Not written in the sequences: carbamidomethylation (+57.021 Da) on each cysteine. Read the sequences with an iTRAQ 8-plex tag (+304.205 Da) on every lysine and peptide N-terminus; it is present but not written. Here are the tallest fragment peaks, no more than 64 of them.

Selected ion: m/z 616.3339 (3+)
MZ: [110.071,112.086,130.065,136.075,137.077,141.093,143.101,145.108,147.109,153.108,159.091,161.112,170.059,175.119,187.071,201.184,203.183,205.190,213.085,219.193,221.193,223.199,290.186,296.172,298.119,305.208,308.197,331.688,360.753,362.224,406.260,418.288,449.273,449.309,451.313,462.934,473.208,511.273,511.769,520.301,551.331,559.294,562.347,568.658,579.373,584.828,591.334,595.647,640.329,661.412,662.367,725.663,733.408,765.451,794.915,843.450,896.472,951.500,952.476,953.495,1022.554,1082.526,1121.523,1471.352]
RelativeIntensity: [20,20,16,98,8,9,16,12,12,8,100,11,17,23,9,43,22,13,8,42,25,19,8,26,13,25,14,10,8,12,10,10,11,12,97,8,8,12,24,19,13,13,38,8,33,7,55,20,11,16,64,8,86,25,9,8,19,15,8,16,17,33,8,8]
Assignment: TNAAAYGEWQK
Reliability: confident
Modifications: only the fixed ones | Formula: C69[13C]14H127N21[15N]2O24 | Monoisotopic mass: 1845.9835 Da | Precursor error: -1.9 ppm | Explained intensity: 54% | Cleavages seen: 10 of 10
Assigned peaks:
* 136.08 = Y immonium
* 137.08 = Y immonium M+1
* 159.09 = W immonium
* 187.07 = internal GE
* 290.19 = y2 2+
* 305.21 = intact tag
* 406.26 = b1
* 451.31 = y1
* 520.30 = b2
* 562.35 = y2-NH3
* 579.37 = y2
* 591.33 = b3
* 662.37 = b4
* 733.41 = b5
* 765.45 = y3
* 896.47 = b6
* 951.50 = y5
* 953.50 = b7
* 1082.53 = b8

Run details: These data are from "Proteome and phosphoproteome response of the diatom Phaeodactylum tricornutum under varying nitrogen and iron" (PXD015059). Organism: Phaeodactylum tricornutum. The data come from LTQ Orbitrap Velos.